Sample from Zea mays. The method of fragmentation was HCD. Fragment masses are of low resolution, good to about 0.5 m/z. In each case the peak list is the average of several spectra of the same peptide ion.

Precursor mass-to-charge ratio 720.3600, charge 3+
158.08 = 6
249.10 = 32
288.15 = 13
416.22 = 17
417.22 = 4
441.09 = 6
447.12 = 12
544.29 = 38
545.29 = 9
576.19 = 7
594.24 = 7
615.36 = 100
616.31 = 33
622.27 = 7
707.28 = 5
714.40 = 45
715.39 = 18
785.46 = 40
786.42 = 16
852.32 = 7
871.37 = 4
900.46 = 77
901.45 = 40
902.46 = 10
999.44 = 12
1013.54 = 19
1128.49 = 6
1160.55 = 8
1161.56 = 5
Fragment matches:
158.08	y1-NH3
249.10	a2
288.15	y2
416.22	y3
417.22	y3 13C
544.29	y4
545.29	y4 13C
615.36	y5
616.31	y5 13C
622.27	b5-H2O
714.40	y6
715.39	y6 13C
785.46	y7
786.42	y7 13C
852.32	b7-H2O
900.46	y8
901.45	y8 13C
999.44	b8
1013.54	y9
1128.49	b9-H2O
1160.55	y10
1161.56	y10 13C
Proposed peptides:
1. EFYLSTEEFIDAVAQQLR | 99%